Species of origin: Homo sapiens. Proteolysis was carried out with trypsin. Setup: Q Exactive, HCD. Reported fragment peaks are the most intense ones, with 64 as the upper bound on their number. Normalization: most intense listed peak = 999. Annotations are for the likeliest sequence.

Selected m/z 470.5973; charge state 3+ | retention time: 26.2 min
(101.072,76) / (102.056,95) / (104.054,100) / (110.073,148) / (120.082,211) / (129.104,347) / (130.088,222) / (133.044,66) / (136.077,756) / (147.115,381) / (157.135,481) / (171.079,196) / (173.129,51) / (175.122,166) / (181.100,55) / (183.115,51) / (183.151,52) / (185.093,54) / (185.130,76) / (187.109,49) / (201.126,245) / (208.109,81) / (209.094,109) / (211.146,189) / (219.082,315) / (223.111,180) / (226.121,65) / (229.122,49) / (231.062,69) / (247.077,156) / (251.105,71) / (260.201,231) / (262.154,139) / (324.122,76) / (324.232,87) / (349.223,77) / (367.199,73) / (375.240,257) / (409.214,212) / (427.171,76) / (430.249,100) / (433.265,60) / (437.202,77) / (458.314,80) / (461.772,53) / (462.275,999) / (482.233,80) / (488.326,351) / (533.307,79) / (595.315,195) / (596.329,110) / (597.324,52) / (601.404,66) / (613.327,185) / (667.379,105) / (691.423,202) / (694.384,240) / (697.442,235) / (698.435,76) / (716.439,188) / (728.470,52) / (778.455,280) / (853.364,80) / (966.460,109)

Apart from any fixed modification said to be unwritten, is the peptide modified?
Yes. To report: carbamidomethylation on C3.

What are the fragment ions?
a2 at 157.135 | y1 at 147.115 | y1-H2O at 129.104 | y2 at 260.201 | y1-NH3 at 130.088 | y10^2+ at 613.327 | H immonium at 110.073 | E immonium at 102.056 | y9^2+ at 533.307 | Q immonium at 101.072 | b2 at 185.130 | C(cam) immonium at 133.044 | y7^2+ at 433.265 | y6 at 728.470

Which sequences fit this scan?
#1 ALC[Carbamidomethyl]AEHQINLIK	99%

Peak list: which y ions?
y1, y2, y6, y7, y9 and y10.